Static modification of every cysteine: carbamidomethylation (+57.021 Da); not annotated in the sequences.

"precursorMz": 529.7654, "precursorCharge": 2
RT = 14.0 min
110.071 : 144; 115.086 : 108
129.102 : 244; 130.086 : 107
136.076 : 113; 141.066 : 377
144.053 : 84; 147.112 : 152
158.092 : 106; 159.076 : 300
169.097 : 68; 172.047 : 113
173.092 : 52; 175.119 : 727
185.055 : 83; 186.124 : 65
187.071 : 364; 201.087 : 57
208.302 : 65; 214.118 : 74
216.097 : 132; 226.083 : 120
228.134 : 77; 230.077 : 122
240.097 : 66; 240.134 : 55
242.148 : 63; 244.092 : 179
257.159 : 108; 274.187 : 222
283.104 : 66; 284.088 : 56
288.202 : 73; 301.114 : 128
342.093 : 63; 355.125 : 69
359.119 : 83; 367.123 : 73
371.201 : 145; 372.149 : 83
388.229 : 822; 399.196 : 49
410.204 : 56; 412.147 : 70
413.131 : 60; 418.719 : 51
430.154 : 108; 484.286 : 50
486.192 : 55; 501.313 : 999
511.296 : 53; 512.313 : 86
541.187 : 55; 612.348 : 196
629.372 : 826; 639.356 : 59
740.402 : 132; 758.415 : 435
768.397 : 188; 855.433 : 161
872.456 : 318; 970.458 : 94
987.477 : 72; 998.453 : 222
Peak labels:
501.313 → y4
629.372 → y5
388.229 → y3
175.119 → y1
758.415 → y6
187.071 → b2
872.456 → y7
159.076 → a2
274.187 → y2
612.348 → y5-NH3
244.092 → internal-NE
855.433 → y7-NH3
371.201 → y3-NH3
740.402 → y6-H2O
216.097 → internal-NE-CO
301.114 → b3
230.077 → internal-DN
226.083 → internal-NE-H2O
257.159 → y2-NH3
430.154 → b4
158.092 → y1-NH3
970.458 → y8-NH3
372.149 → internal-NEQ
359.119 → internal-DNE
228.134 → internal-IN
214.118 → internal-NV
987.477 → y8
412.147 → b4-H2O
283.104 → b3-H2O
186.124 → internal-NV-CO
242.148 → internal-QI
413.131 → b4-NH3
284.088 → b3-NH3
541.187 → b5-NH3
484.286 → y4-NH3
Suggested sequence: ADNEQINVR
Chance of being right: 0.99
PTMs: none
Theoretical neutral mass: 1057.5152 Da
Error: +1.0 ppm
Cleavages seen: 8 of 8
Order taken from the database: none

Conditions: The sample was digested using trypsin. MS instrument: Q Exactive | fragmentation: HCD.